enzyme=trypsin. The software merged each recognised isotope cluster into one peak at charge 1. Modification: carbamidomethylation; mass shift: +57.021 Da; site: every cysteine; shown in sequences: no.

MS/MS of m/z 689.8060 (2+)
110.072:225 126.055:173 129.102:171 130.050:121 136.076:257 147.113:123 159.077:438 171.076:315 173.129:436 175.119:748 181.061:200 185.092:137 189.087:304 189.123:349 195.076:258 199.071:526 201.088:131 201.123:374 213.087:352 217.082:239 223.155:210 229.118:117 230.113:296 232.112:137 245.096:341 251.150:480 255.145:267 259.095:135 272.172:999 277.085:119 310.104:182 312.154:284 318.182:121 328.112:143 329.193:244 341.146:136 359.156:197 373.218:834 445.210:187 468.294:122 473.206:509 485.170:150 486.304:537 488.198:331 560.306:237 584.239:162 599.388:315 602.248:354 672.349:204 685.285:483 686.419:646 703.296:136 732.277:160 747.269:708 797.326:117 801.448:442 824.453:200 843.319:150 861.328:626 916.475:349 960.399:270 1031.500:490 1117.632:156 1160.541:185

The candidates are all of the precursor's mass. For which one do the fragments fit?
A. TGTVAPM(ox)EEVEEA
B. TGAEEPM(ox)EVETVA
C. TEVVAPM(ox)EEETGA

B, sequence TGAEEPM(ox)EVETVA. Matched b and y ions: 1 for A, 7 for B and 0 for C.

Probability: 99%
Interpreted peaks:
189.123 → y2
159.077 → b2
230.113 → b3
359.156 → b4
488.198 → b5
861.328 → b8
960.399 → b9
341.146 → b4-H2O
797.326 → b8-CH4SO
843.319 → b8-H2O